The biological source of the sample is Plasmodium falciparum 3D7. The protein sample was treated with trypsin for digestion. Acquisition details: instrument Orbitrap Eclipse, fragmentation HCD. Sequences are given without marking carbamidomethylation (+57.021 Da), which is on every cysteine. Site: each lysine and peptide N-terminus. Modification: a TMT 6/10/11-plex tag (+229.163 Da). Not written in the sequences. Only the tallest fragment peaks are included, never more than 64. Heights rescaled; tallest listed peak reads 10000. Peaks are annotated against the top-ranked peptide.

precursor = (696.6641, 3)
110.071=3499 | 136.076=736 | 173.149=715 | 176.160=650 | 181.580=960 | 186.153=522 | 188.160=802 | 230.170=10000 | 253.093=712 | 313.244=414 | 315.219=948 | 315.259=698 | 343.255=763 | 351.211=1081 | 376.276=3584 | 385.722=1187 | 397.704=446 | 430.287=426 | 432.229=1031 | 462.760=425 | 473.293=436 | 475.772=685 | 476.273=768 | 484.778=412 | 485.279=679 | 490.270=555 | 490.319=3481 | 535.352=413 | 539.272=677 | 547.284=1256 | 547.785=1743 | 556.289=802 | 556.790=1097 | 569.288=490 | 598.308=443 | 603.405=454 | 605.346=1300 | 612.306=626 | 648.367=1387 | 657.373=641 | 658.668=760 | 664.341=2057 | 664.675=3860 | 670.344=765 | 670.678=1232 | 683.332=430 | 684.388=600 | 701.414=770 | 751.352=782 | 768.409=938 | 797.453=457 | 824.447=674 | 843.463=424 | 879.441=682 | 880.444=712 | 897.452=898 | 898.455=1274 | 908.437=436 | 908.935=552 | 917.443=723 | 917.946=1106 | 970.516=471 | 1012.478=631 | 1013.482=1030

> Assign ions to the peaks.
y1 (376.28) | y2 (490.32) | y3 (605.35) | y4 (768.41) | y5 (897.45) | y6 (1012.48) | b1 (343.26) | b2 (430.29) | b4 (701.41) | b4^2 (351.21) | y2-17 (473.29) | y5-18 (879.44) | b4-17 (684.39) | b5-98^2 (385.72) | b8-98^2 (547.28) | a1 (315.26) | immonium H (110.07) | immonium Y (136.08) | intact tag (230.17) | y5-18 13C (880.44)

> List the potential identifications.
1. ISRDS[Phospho]AHDEYDNK: 99%

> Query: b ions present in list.
b1, b2 and b4.